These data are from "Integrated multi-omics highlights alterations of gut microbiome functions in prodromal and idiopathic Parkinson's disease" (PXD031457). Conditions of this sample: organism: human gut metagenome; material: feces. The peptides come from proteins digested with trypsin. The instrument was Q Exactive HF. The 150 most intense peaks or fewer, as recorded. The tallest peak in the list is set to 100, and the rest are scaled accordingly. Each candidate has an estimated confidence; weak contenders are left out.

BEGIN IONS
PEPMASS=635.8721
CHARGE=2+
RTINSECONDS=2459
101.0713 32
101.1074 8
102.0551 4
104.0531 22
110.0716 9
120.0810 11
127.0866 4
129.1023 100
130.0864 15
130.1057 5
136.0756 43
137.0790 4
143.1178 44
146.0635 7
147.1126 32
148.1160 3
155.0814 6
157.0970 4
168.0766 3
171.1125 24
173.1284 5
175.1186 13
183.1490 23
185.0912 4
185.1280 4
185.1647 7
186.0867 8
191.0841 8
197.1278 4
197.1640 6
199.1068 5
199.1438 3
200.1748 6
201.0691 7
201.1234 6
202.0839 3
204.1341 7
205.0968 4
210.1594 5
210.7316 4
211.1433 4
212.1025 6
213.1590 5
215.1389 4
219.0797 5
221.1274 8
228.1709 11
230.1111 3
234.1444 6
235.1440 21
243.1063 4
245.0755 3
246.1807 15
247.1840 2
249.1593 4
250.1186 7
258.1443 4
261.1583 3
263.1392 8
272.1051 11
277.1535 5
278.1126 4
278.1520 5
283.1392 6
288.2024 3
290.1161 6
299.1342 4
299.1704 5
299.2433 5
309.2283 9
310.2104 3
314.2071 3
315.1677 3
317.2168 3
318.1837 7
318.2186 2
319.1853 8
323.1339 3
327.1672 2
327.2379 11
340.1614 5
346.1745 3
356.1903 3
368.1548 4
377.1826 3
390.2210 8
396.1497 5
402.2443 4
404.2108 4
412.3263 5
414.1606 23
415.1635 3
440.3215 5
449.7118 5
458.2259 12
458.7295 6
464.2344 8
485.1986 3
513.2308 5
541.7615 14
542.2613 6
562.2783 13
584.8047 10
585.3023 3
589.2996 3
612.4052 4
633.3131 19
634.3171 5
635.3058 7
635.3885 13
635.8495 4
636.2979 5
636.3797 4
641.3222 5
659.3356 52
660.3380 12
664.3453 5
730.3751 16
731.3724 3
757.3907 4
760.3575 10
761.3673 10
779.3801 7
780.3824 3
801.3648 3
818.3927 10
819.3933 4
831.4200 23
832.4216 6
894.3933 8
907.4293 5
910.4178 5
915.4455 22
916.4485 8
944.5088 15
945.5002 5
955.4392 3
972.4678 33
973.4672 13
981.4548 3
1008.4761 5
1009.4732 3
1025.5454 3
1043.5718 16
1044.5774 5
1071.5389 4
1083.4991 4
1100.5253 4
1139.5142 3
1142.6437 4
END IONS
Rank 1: KVVITAPGGSDVK, very strong
PTMs: none; Formula: C56H99N15O18; Monoisotopic mass: 1269.7293 Da; Precursor mass error: +0.3 ppm; Explained intensity: 36%; Bond coverage: 9 of 12
Fragment ions: 147.1126 (y1), 246.1807 (y2), 562.2783 (y6), 659.3356 (y7), 730.3751 (y8), 831.4200 (y9), 944.5088 (y10), 1043.5718 (y11), 1142.6437 (y12), 228.1709 (b2), 327.2379 (b3), 440.3215 (b4), 612.4052 (b6), 129.1023 (y1-18), 130.0864 (y1-17), 641.3222 (y7-18), 210.1594 (b2-18), 211.1433 (b2-17), 309.2283 (b3-18), 310.2104 (b3-17), 101.1074 (a1), 200.1748 (a2), 299.2433 (a3), 412.3263 (a4), 202.0839 (int GGS), 212.1025 (int PGG), 283.1392 (int APGG), 299.1342 (int PGGS), 314.2071 (int VIT), 327.1672 (int TAPG), 414.1606 (int PGGSD), 513.2308 (int PGGSDV), 130.1057 (y1-18 M+1), 148.1160 (y1 M+1), 247.1840 (y2 M+1), 415.1635 (int PGGSD M+1), 660.3380 (y7 M+1), 731.3724 (y8 M+1), 832.4216 (y9 M+1), 1044.5774 (y11 M+1)